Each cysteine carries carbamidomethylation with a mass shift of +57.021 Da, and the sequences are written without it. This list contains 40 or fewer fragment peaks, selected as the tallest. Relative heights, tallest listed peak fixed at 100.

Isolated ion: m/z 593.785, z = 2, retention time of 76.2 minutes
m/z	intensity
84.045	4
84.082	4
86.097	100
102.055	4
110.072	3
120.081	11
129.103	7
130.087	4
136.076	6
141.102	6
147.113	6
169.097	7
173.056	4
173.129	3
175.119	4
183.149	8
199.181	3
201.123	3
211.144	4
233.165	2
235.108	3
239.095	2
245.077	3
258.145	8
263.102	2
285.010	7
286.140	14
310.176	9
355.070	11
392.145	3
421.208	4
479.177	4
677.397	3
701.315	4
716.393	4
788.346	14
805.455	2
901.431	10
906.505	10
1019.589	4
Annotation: 147.113 -> y1 +K; 310.176 -> y2 +Y; 701.315 -> y5 +FDE; 788.346 -> y6 +S; 901.431 -> y7 +L; 173.056 -> b2 +DG; 286.140 -> b3 +L; 129.103 -> y1-H2O; 130.087 -> y1-NH3; 421.208 -> y3-H2O; 258.145 -> a3; 173.129 -> int. LS-CO; 201.123 -> int. LS; 235.108 -> int. SF; 245.077 -> int. DE; 263.102 -> int. FD; 392.145 -> int. FDE; 479.177 -> int. SFDE; 84.045 -> imm(E-H2O); 84.082 -> imm(K-NH3); 86.097 -> imm(L/I); 102.055 -> imm(E); 120.081 -> imm(F); 136.076 -> imm(Y)
Peptide call: DGLLSFDEYK
Posterior probability: 0.99
Not ruled out: -
Mods: none
Molecular formula: C54H79N11O19
Monoisotopic mass: 1185.5554 Da
Backbone bonds with an ion: 6 of 9
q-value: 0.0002
Order not fixed by the main ion series: D1-G2, F6-E8

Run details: Enzyme: trypsin. What were the spectra measured on? Q Exactive.